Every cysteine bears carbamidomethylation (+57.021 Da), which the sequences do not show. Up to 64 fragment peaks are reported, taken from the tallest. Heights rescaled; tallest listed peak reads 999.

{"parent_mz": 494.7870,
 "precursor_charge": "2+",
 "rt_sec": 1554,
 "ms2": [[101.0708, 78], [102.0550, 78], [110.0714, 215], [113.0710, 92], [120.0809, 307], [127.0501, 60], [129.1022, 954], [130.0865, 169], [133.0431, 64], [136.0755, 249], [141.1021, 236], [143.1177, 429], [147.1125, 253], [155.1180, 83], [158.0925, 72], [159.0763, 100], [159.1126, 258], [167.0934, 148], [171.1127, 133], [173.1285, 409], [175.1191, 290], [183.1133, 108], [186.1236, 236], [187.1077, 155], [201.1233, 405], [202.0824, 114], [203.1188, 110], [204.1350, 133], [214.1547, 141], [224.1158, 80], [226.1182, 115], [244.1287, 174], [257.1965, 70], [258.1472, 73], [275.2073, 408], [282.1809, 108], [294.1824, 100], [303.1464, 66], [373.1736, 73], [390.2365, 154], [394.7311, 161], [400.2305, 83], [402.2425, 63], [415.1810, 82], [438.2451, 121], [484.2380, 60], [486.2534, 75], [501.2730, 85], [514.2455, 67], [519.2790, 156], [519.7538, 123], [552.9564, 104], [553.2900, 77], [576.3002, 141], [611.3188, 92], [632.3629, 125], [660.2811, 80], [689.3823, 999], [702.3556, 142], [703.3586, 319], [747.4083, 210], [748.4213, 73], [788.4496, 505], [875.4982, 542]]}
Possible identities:
1. LSVGLEDKK [very high, 99%]
Modified residues: none
Bond coverage: 8 of 8
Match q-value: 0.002
Measured neutral mass: 987.559 Da
Fragment matches: [(102.0550, "Imm-E"), (129.1022, "y1-H2O"), (130.0865, "y1-NH3"), (147.1125, "y1"), (173.1285, "a2"), (183.1133, "b2-H2O"), (201.1233, "b2"), (226.1182, "internal-SVG-H2O"), (244.1287, "internal-SVG"), (257.1965, "y2-H2O"), (275.2073, "y2"), (282.1809, "b3-H2O"), (373.1736, "internal-EDK"), (390.2365, "y3"), (394.7311, "y7²⁺"), (415.1810, "internal-GLED"), (438.2451, "y8²⁺"), (486.2534, "internal-LEDK"), (501.2730, "y4-H2O"), (519.2790, "y4"), (632.3629, "y5"), (689.3823, "y6"), (788.4496, "y7")]

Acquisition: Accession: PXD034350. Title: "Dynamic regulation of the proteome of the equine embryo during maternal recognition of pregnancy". In terms of species, the sample is from Equus caballus. Embryo samples concentrated on 10K Amicon filters, short SDS-PAGE, in-gel reduction, alkylation, LysC and trypsin digestion; nano-LC on a 50 cm C18 EasySpray column coupled to a Q Exactive HF-X, data-dependent acquisition, MaxQuant analysis. The sample: material: embryo (conceptus). Digested with trypsin. How were the ions fragmented? By HCD.